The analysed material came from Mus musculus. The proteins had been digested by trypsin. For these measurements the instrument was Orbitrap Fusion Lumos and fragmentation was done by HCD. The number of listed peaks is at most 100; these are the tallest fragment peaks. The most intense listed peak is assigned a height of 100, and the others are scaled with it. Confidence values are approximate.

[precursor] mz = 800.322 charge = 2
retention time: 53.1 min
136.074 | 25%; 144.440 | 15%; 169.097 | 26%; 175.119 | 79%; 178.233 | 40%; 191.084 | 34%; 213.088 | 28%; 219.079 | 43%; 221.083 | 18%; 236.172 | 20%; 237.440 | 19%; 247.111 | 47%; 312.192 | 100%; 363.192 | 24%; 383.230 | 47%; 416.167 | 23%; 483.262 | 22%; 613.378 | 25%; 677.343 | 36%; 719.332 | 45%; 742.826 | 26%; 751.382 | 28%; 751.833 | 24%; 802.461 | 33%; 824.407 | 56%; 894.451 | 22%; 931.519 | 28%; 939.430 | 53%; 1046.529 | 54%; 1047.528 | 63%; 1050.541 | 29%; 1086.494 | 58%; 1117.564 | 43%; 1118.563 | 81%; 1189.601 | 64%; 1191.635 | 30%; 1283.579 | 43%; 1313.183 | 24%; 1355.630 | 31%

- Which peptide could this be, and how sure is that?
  {"M[Oxidation]AGS[Phospho]AFDFENMKR": "almost certain, 99%"}

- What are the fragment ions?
  175.119 is y1 | 191.084 is a2 | 219.079 is b2 | 677.343 is y5 | 824.407 is y6 | 939.430 is y7 | 1086.494 is y8 | 1283.579 is y11-H3PO4

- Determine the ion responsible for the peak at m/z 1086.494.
  m/z 1086.494 is y8: the last 8 residues (FDFENMKR), charge 1+.